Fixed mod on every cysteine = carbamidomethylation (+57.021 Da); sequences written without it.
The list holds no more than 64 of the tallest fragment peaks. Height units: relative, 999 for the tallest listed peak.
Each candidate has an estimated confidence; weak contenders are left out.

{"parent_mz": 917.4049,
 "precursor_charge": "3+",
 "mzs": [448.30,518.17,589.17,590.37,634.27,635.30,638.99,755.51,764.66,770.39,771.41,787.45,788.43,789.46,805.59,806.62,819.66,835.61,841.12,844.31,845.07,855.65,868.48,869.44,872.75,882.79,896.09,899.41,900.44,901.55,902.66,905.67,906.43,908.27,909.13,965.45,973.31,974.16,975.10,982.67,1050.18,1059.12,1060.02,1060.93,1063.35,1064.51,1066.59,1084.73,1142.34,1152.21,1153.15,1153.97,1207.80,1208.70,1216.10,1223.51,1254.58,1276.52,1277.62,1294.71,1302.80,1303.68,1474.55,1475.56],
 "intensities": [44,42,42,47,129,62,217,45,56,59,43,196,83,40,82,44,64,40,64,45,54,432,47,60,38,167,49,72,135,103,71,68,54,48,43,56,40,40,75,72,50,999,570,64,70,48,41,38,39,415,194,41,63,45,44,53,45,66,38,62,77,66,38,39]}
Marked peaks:
* 1276.52 = y11
* 638.99 = y11^2
* 975.10 = y16^2
* 1059.12 = y18^2
* 1152.21 = y19^2
* 1216.10 = y20^2
* 448.30 = b4
* 634.27 = b5
* 1474.55 = b12
* 1302.80 = b22^2
* 635.30 = b5 isotope
* 1277.62 = y11 isotope
* 1475.56 = b12 isotope
Top candidate: YGVQWPAFYSCDPHDFFGTAEQK 90%
Explained intensity: 35% | Cleavages seen: 6 of 22 | Protein match: Beta-hexosaminidase (A0A8W8HTR0) | Protein positions: 431-453 | Organism: Magallana gigas | Precursor neutral mass: 2749.193 Da

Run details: The material is from Magallana gigas. Conditions of this sample: material: gill mitochondria; extract: phosphoprotein-enriched mitochondrial proteins. Enzyme: trypsin. Low-resolution MS/MS; allow 0.5 m/z on fragment masses.